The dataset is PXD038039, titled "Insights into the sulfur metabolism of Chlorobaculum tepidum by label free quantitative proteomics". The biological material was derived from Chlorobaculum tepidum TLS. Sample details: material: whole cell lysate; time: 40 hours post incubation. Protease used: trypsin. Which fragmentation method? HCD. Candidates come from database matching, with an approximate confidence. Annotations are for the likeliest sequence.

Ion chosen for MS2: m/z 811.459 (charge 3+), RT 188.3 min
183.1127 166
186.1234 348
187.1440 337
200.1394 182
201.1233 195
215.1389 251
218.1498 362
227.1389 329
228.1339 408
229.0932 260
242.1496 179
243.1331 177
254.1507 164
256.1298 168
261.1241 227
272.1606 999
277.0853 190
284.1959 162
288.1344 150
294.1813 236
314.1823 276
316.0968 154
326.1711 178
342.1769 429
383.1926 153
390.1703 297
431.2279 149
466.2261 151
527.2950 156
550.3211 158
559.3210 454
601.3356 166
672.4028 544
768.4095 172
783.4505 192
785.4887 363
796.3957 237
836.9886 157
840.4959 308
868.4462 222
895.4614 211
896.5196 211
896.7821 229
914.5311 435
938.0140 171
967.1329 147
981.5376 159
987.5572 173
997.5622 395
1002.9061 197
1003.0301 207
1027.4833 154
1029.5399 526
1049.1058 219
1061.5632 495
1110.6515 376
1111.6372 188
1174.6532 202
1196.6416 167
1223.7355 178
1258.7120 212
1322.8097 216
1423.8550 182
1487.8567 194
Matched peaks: y_2 +AK at 218.1498 | y_5 +NNI at 559.3210 | y_6 +I at 672.4028 | y_7 +L at 785.4887 | y_8 +E at 914.5311 | y_9 +M(ox) at 1061.5632 | y_10 +I at 1174.6532 | y_13 +TVL at 1487.8567 | y_15++ +GK at 836.9886 | b_3 +TGL at 272.1606 | b_14 at 1258.7120 | y_2-H2O at 200.1394 | y_2-NH3 at 201.1233 | y_8-H2O at 896.5196 | y_9-CH4SO at 997.5622 | y_10-CH4SO at 1110.6515 | y_11-CH4SO at 1223.7355 | y_12-CH4SO at 1322.8097 | y_13-CH4SO at 1423.8550 | b_3-H2O at 254.1507 | b_12-NH3 at 1029.5399 | AGV internal at 228.1339 | INN internal at 342.1769 | IM(ox)E internal at 390.1703
Suggested sequence: TGLFGGAGVGKTVLIM(ox)ELINNIAK 90%
Molecular formula: C109H186N28O32S; Calculated monoisotopic mass: 2431.3509 Da; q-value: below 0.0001; Source protein: ATP synthase subunit beta 2 (atpD2, Q8KAC9); Protein's organism: Chlorobaculum tepidum; Order not fixed by the main ion series: T1-L3, F4-V9, G10-K11, T12-L14, N20-I22, A23-K24